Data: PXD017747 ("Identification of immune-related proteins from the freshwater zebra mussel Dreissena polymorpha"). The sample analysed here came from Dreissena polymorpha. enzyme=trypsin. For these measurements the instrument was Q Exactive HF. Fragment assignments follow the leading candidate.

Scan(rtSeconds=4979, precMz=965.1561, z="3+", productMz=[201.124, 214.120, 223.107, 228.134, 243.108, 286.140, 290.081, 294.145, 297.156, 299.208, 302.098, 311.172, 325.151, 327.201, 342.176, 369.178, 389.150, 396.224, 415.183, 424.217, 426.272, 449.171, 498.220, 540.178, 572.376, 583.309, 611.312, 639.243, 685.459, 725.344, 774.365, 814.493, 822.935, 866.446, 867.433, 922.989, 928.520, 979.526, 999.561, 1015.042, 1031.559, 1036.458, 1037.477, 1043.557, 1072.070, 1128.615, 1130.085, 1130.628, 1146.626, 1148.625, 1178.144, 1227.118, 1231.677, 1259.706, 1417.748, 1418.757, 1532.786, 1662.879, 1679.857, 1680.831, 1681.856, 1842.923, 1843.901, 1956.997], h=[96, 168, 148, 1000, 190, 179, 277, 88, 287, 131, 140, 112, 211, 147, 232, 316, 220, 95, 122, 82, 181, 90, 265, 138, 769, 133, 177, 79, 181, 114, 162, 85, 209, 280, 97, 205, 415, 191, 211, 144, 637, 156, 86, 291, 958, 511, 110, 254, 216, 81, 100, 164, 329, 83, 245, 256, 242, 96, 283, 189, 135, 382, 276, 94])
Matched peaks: 572.38 -> y5, 685.46 -> y6, 814.49 -> y7, 1031.56 -> y9, 1130.63 -> y10, 1231.68 -> y11, 1417.75 -> y12, 1532.79 -> y13, 1679.86 -> y14, 1842.92 -> y15, 1227.12 -> y21^2, 228.13 -> b3, 327.20 -> b4, 424.22 -> b5-NH3, 299.21 -> a4, 302.10 -> GDE internal, 311.17 -> VNP internal, 369.18 -> PVGD internal, 415.18 -> GDEI internal, 426.27 -> PSLK internal, 498.22 -> PVGDE internal, 1418.76 -> y12 M+1
Top candidate: GAVVNPVGDEIYFDWTVGC(+57.02)ELPSLKK (0.99)
Calculated monoisotopic mass: 2892.4368 Da; Precursor error: +3.3 ppm; Intensity explained: 43%; Cleavages seen: 13 of 25; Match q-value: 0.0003; Protein: Uncharacterized protein (DPMN_141142, A0A9D4JJM3); Species: Dreissena polymorpha; Neutral mass: 2892.446 Da; Stretches of unproven order: G1-V3, P6-I11, G18-C19, P22-K26
Probably co-isolated: VADIADM(+15.99)LQEEGPFTLFAPTNEALKR [z=3] - 286.14 -> b3, 928.52 -> y8, 999.56 -> y9, 1146.63 -> y10